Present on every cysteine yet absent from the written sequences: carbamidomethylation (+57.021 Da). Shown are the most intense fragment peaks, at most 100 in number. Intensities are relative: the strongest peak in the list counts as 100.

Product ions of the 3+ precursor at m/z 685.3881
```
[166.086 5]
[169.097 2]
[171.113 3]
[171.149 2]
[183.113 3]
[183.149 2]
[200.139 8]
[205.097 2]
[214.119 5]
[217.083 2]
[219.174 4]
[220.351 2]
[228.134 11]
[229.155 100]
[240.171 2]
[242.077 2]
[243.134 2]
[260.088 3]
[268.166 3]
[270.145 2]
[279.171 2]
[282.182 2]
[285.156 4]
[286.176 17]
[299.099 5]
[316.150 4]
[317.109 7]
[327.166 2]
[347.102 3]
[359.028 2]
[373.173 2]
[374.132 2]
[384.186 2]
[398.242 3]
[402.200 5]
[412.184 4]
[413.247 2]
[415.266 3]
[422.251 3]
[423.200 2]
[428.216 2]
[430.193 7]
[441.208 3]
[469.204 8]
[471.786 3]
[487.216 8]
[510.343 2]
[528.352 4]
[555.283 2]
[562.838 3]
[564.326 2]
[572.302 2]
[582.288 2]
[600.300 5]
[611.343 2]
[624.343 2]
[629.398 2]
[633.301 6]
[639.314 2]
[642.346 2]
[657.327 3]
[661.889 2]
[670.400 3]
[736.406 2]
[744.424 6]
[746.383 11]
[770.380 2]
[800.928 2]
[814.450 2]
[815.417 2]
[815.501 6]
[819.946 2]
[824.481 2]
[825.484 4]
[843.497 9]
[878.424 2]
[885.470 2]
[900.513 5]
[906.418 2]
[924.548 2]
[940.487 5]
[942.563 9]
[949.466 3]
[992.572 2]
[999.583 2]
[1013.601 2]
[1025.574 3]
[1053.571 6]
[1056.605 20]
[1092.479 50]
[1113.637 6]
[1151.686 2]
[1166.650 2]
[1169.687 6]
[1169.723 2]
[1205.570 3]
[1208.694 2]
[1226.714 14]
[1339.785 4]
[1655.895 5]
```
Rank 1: TGKKITDVVNIGIGGSDLGPL (prob. 99%)
Modifications: none
Elemental formula: C90H156N24O30
Precursor error: +0.3 ppm
Cleavages seen: 13 of 20
Protein match: Glucose-6-phosphate isomerase (gpi-1, Q7K707)
Neutral mass: 2053.142 Da
Residues whose order the peaks leave open: T1-K4, G14-D17, P20-L21
Fragment ions: internal IG (171.113), internal NI-CO (200.139), internal VN (214.119), internal TD (217.083), internal NI (228.134), y2 (229.155), internal GSD-H2O (242.077), internal GSD (260.088), y3-H2O (268.166), b3-NH3 (270.145), internal NIG (285.156), y3 (286.176), internal TDV (316.150), internal GGSD (317.109), internal GSDL (373.173), b4-NH3 (398.242), b8-H2O++ (413.247), b4 (415.266), b8++ (422.251), internal DVVN (428.216), b9++ (471.786), b5-H2O (510.343), b5 (528.352), b6 (629.398), b13-NH3++ (661.889), b13++ (670.400), b7 (744.424), a8 (815.501), b17-NH3++ (819.946), b8-H2O (825.484), b8 (843.497), y10 (885.470), b9-H2O (924.548), b9 (942.563), b10 (1056.605), b11-H2O (1151.686), b11 (1169.687), b12-H2O (1208.694), b12 (1226.714), b13 (1339.785), b17 (1655.895)

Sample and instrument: The sample material stems from Caenorhabditis elegans. Sample details: strain: syp-4::ha(ie29); gfp::cosa-1(meIs8); genotype: HA-tagged SYP-4, GFP-tagged COSA-1; material: meiotic nuclei from germline; time: young adult (48 hours after L1); medium: peptone-enriched nematode growth medium with E. coli OP50; treatment: bait: anti-HA antibody (SYP-4::HA); extract: anti-HA immunoprecipitation, in-gel digestion. Digested with chymotrypsin.